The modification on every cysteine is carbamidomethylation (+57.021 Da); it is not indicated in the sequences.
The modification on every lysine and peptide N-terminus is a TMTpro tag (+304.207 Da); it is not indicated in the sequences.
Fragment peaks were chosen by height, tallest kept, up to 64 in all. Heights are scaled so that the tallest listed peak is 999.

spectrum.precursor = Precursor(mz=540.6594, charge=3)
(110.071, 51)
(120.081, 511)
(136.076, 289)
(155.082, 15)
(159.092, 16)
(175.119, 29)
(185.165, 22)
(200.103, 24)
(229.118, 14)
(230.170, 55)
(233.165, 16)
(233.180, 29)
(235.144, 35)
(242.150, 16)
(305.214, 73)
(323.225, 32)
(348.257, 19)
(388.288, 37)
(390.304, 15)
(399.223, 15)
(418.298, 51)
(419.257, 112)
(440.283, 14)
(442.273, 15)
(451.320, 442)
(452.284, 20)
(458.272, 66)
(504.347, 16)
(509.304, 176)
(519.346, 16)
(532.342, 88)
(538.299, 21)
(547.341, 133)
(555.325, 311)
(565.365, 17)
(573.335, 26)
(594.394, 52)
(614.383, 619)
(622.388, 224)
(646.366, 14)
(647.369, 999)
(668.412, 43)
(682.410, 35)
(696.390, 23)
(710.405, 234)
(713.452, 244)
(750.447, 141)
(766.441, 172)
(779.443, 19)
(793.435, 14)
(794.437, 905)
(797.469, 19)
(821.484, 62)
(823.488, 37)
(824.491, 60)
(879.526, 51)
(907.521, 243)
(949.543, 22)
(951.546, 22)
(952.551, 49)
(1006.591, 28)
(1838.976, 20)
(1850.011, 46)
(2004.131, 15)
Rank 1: NLDFIVYK
Match confidence: almost certain
Modifications: only the fixed ones | Molecular formula: C65[13C]14H124N12[15N]4O19 | Precursor mass error: -1.0 ppm | Cleavages seen: 7 of 7 | From protein: Choline O-acetyltransferase (Chat, P32738) | Taxon: Rattus norvegicus | Order taken from the database: none
Identified fragments: immonium F (120.08), immonium Y (136.08), int(LD) (229.12), tag ion (305.21), b1 (419.26), y1 (451.32), a2 (504.35), b2 (532.34), y2 (614.38), b3 (647.37), y3 (713.45), a4 (766.44), b4 (794.44), a5 (879.53), b5 (907.52), b6 (1006.59)

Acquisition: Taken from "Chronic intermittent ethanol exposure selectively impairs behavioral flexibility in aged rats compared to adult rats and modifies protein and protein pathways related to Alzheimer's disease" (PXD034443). The biological material was derived from Rattus norvegicus. Proteins were subjected to digestion with trypsin. Instrument: Q Exactive HF.